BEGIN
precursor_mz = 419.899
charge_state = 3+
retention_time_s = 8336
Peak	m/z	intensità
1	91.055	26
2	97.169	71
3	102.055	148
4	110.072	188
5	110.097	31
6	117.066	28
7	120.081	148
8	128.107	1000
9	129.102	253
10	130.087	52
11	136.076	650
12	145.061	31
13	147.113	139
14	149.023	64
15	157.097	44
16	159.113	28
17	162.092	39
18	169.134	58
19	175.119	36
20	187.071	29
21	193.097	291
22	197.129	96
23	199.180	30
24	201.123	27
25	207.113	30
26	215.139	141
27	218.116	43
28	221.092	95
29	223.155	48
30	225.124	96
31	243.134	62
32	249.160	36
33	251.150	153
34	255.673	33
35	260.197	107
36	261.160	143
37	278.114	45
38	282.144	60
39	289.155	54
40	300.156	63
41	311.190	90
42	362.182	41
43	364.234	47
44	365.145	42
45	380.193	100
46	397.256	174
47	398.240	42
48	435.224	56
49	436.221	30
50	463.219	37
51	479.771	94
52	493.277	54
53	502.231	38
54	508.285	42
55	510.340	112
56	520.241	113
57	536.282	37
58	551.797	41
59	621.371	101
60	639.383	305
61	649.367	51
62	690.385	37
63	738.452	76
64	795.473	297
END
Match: [+42.0106]-LSGYGVELHLK
Conf.: 90%
Formula: C58H92N14O17
Theoretical neutral mass: 1256.6765 Da
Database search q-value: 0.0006
From protein: UDP-glucose:glycoprotein glucosyltransferase (Uggt, Q09332)
Location: 231-241
Observed mass: 1256.675 Da
Order not shown by the fragments: none
Peak assignments:
147.113	y1 +K
260.197	y2 +L
397.256	y3 +H
510.340	y4 +L
255.673	y4++
639.383	y5 +E
738.452	y6 +V
795.473	y7 +G
398.240	y7++
479.771	y8++ +Y
508.285	y9++ +G
551.797	y10++ +S
243.134	b2 +[+42.0106]-LS
300.156	b3 +G
463.219	b4 +Y
520.241	b5 +G
129.102	y1-H2O
130.087	y1-NH3
621.371	y5-H2O
311.190	y5-H2O++
225.124	b2-H2O
282.144	b3-H2O
502.231	b5-H2O
128.107	a1
215.139	a2
435.224	a4
117.066	int. SG-CO
145.061	int. SG
157.097	int. GV
193.097	int. GY-CO
221.092	int. GY
223.155	int. LH-CO
251.150	int. LH
278.114	int. GYG
362.182	int. ELH-H2O
364.234	int. LHL
365.145	int. SGYG
380.193	int. ELH
493.277	int. ELHL
102.055	imm. E
110.072	imm. H
136.076	imm. Y

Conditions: The biological material was derived from Drosophila melanogaster. Recorded for this sample: strain: S2R+; material: cells; genotype: control knockdown (lacZ dsRNA). The sample was digested using trypsin. Instrument = Q Exactive Plus; fragmentation = HCD.